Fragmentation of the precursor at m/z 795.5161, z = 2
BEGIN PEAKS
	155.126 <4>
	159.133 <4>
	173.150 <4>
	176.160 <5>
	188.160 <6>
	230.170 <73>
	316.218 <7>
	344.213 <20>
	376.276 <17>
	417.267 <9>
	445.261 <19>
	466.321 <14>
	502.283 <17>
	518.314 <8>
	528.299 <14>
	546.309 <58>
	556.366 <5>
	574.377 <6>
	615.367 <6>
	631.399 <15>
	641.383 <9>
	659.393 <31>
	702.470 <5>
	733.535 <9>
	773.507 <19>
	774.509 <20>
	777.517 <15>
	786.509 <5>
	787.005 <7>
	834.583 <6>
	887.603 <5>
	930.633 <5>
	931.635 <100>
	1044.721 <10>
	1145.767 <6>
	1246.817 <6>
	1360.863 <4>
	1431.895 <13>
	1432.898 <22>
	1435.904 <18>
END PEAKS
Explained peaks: 376.28 [y1] | 733.54 [y2] | 834.58 [y3] | 931.64 [y4] | 466.32 [y4²⁺] | 1044.72 [y5] | 1145.77 [y6] | 1246.82 [y7] | 344.21 [b1] | 445.26 [b2] | 546.31 [b3] | 659.39 [b4] | 528.30 [b3-H2O] | 641.38 [b4-H2O] | 316.22 [a1] | 417.27 [a2] | 518.31 [a3] | 631.40 [a4] | 786.51 [precursor-H2O²⁺] | 787.01 [precursor-NH3²⁺] | 556.37 [internal-PTK[+229.1629]] | 230.17 [whole tag]
Likeliest peptide: [+229.1629]-NTTIPTK[+229.1629]K[+229.1629]
Match probability: 99%
Alternative assignments: none
Modifications: a TMT 6/10/11-plex tag on the N-terminus, a TMT 6/10/11-plex tag on K7 and a TMT 6/10/11-plex tag on K8
Molecular formula: C63[13C]12H131N14[15N]3O19
Matched intensity: 72%
Cleavages seen: 7 of 7
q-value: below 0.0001
Protein's organism: Mus musculus
Measured neutral mass: 1589.018 Da

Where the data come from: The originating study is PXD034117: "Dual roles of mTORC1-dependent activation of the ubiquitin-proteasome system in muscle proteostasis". Organism of origin: Mus musculus. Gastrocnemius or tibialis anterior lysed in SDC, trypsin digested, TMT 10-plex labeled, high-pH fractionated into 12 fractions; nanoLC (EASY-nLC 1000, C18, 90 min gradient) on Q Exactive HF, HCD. Recorded for this sample: material: skeletal muscle. Digestion: trypsin. The instrument in this experiment was Q Exactive HF.